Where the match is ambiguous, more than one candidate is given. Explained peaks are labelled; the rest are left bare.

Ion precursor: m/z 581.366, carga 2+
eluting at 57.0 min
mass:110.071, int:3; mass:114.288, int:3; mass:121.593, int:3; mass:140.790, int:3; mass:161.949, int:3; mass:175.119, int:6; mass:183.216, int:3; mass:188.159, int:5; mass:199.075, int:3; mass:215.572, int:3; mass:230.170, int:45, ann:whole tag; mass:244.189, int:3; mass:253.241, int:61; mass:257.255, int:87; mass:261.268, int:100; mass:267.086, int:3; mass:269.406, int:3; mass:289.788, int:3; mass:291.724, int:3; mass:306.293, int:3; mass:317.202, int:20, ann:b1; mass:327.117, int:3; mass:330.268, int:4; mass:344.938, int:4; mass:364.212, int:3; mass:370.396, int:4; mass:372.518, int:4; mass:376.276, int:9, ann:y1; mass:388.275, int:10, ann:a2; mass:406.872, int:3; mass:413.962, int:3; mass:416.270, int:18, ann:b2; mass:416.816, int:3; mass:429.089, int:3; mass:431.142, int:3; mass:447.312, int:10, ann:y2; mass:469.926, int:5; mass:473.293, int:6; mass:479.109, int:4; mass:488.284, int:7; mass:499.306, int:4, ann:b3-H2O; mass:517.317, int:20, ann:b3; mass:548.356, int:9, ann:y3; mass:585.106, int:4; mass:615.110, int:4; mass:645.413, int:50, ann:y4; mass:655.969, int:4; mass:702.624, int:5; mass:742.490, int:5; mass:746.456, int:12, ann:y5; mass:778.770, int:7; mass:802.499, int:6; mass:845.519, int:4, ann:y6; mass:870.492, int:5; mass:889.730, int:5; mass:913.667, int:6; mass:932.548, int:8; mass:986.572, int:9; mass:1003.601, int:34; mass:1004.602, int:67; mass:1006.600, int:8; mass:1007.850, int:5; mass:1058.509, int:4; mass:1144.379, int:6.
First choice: (tmt)-SVTPTAK(tmt) (98%)
Modified residues: a TMT 6/10/11-plex tag on the N-terminus and a TMT 6/10/11-plex tag on K7; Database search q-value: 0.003; Protein: Antigen KI-67 (MGAL_10B066930, A0A8B6CXX8); Protein positions: 329-335; Species: Mytilus galloprovincialis; Measured neutral mass: 1160.717 Da; Residues the ladder does not order: none

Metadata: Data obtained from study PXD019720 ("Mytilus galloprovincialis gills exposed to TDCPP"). Material from Mytilus galloprovincialis was analysed. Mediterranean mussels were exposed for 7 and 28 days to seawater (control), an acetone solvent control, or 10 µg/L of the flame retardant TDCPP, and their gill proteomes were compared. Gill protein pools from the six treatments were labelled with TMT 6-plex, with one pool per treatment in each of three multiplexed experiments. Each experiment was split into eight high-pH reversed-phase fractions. Experimental condition: run type: fraction series; material: gills; mixed conditions: control, solvent control (acetone) and TDCPP 10 µg/L at 7 and 28 days; extract: high pH reversed-phase peptide fraction; fraction: fraction 5. Digestion: trypsin. For these measurements the instrument was LTQ Orbitrap Elite.